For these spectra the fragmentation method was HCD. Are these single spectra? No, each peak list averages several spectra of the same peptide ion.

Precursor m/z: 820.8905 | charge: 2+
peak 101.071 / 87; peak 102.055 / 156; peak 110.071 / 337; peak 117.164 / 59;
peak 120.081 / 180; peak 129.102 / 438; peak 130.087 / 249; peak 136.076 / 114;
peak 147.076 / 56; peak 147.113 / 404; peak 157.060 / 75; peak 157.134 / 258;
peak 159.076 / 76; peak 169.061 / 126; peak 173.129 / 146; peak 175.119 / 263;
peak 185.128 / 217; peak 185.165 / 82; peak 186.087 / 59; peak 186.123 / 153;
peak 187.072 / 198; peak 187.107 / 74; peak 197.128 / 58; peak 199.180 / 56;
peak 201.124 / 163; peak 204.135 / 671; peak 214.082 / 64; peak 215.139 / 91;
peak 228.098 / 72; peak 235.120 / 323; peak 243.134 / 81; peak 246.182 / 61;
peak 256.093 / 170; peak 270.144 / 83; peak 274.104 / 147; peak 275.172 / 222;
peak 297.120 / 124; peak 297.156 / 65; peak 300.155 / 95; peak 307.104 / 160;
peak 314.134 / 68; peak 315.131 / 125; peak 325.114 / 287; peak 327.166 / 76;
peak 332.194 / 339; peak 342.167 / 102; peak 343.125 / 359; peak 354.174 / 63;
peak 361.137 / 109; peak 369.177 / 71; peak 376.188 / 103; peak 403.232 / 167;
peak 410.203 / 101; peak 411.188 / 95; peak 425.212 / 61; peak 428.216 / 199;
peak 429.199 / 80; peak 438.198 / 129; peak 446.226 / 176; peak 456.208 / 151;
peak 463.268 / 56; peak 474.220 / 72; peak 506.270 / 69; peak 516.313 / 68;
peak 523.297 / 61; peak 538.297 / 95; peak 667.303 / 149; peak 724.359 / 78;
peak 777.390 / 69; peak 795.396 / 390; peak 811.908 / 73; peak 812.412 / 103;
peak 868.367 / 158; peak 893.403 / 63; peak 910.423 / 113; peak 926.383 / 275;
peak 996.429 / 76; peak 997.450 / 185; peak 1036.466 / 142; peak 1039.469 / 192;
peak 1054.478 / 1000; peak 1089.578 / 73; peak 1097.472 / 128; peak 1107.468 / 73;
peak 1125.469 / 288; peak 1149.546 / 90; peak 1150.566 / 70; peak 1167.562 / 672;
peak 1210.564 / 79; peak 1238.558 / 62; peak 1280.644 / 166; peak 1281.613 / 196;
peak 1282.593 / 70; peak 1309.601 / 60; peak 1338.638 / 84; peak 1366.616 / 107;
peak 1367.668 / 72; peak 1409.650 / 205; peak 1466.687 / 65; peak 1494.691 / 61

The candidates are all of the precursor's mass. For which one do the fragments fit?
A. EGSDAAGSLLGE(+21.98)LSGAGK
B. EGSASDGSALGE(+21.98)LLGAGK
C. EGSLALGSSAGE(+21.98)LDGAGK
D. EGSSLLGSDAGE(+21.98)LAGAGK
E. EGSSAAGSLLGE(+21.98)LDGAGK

D, EGSSLLGSDAGE(+21.98)LAGAGK. The b and y ions that match come to 10 for A, 10 for B, 11 for C, 23 for D and 12 for E.

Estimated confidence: near certain, 99%
Peaks accounted for:
102.055	a1
129.102	y1-H2O
130.087	y1-NH3
147.113	y1
157.134	internal-LA-CO
159.076	a2
169.061	b2-H2O
173.129	internal-SL-CO
185.128	internal-LA
186.087	internal-GAG
186.123	y2-H2O
187.072	b2
187.107	y2-NH3
201.124	internal-SL
204.135	y2
256.093	b3-H2O
274.104	b3
275.172	y3
332.194	y4
343.125	b4-H2O
361.137	b4
403.232	y5
446.226	a5
456.208	b5-H2O
474.220	b5
516.313	y6
724.359	y8
777.390	y9-H2O
795.396	y9
893.403	y10-NH3
910.423	y10
997.450	y11
1036.466	y12-H2O
1054.478	y12
1097.472	a12
1107.468	b12-H2O
1125.469	b12
1149.546	y13-H2O
1150.566	y13-H2O M+1
1167.562	y13
1210.564	a13
1238.558	b13
1280.644	y14
1309.601	b14
1366.616	b15
1367.668	y15
1466.687	a17
1494.691	b17